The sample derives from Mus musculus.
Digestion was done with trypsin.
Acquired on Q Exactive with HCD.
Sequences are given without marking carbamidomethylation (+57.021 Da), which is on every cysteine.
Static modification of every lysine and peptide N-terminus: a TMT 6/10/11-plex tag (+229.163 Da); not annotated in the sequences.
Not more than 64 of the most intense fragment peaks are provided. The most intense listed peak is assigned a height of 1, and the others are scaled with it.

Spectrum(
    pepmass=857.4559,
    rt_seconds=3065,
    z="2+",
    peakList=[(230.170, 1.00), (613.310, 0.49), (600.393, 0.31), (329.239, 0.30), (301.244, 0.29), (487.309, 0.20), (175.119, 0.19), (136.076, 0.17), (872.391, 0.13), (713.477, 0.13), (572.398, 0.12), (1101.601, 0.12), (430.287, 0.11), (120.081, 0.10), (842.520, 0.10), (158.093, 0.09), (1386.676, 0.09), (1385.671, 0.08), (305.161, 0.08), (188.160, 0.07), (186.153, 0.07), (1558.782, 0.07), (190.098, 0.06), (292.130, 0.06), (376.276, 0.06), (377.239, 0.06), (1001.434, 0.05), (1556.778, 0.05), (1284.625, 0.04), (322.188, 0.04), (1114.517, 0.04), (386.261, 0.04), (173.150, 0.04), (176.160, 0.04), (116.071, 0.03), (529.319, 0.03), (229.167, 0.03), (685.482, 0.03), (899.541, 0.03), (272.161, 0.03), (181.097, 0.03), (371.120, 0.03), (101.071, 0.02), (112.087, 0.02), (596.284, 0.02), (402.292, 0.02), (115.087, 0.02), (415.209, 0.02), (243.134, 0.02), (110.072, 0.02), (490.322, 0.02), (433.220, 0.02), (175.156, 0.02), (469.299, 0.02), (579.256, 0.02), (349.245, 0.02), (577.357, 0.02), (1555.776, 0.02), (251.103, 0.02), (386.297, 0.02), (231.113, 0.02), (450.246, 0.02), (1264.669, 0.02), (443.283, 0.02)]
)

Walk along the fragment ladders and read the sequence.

At charge 2+, a precursor m/z of 857.4559 gives a neutral mass of 1712.897 Da.

y-ion series, C-terminus onward, starting at 19.018 (water plus a proton):
y1 175.119: +156.101 = R
y2 322.188: +147.069 = F
y3 450.246: +128.058 = Q
y4 613.310: +163.064 = Y
y? 872.391: +259.081 = a gap, perhaps C(+57.02) + V, or M + Q
y? 1001.434: +129.043 = E
y? 1114.517: +113.083 = L/I
y? 1284.625: +170.108 = a gap, perhaps A + V, or G + L/I
y? 1385.671: +101.046 = T
Last y ion to whole peptide (MH+): 328.23 = V with the terminal +229.16

The b-ion series, read from the N-terminus, with a start of 1.007 (one proton):
b1 329.239: +328.232 = V with the terminal +229.16
b2 430.287: +101.048 = T
b3 487.309: +57.022 = G
b4 600.393: +113.084 = L/I
b5 713.477: +113.084 = L/I
b6 842.520: +129.043 = E
b7 899.541: +57.021 = G
b9 1101.601: +202.060 = a gap, perhaps A + M, or D + S
b10 1264.669: +163.068 = Y
From the last b ion to the whole peptide (MH+ - H2O): 431.22 = unidentified residues

What the steps support is VTGLLEG(202.060 Da)YQFR; they leave the rest open. L = Leu or Ile.

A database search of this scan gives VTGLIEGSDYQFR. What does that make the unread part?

Gap 202.060 -> SD (202.059)
Peptide mass: 1712.894 Da (calculated).

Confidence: 0.99
Explained peaks:
- immonium Q, 101.071
- immonium R-NH3, 112.087
- immonium F, 120.081
- immonium Y, 136.076
- y1-NH3, 158.093
- y1, 175.119
- cleaved tag, 230.170
- int IE, 243.134
- int TGL, 272.161
- int YQ, 292.130
- a1, 301.244
- y2-NH3, 305.161
- y2, 322.188
- b1, 329.239
- a2, 402.292
- b2, 430.287
- y3-NH3, 433.220
- y3, 450.246
- b3-H2O, 469.299
- b3, 487.309
- a4, 572.398
- y4-NH3, 596.284
- b4, 600.393
- y4, 613.310
- a5, 685.482
- b5, 713.477
- b6, 842.520
- y7, 872.391
- b7, 899.541
- y8, 1001.434
- b9, 1101.601
- y9, 1114.517
- b10, 1264.669
- y11, 1284.625
- y12, 1385.671
- y12 iso1, 1386.676